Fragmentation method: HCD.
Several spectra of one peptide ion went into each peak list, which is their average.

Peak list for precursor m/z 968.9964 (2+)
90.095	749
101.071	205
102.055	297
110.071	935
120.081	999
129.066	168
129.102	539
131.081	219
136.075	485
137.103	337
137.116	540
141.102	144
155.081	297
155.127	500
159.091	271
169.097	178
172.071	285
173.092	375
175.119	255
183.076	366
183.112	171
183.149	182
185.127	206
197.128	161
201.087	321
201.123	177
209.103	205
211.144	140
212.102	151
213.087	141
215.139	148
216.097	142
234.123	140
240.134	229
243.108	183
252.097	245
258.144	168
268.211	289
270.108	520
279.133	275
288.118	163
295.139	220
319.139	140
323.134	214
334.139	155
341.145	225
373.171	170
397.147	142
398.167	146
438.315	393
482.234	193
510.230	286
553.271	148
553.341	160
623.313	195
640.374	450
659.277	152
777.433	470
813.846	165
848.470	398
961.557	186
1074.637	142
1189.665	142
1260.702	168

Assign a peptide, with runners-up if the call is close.
EASAGNFADLLAHSDGLIK[Label:13C(6)15N(2)], probability 0.99

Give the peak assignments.
101.071 AG-CO internal, 102.055 a1+, 110.071 immonium H, 120.081 immonium F, 129.066 AG internal, 137.116 y1-H2O+, 155.127 y1+, 172.071 GN internal, 173.092 a2+, 183.076 b2-H2O+, 185.127 LA internal, 201.087 b2+, 209.103 AH internal, 216.097 SAG internal, 243.108 AGN internal, 268.211 y2+, 270.108 b3-H2O+, 288.118 b3+, 319.139 GNF internal, 334.139 FAD internal, 341.145 b4-H2O+, 373.171 SDGL internal, 397.147 HSDG internal, 398.167 b5-H2O+, 438.315 y4+, 553.341 y5+, 640.374 y6+, 659.277 b7-H2O+, 777.433 y7+, 848.470 y8+, 961.557 y9+, 1074.637 y10+, 1189.665 y11+, 1260.702 y12+

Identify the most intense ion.
It is immonium F at m/z 120.081: the immonium ion of phenylalanine.

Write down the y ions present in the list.
y1, y2, y4, y5, y6, y7, y8, y9, y10, y11 and y12.

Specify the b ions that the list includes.
b2 and b3.

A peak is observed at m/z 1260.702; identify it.
m/z 1260.702 is due to y12+, that is, the last 12 residues (ADLLAHSDGLIK), charge 1+.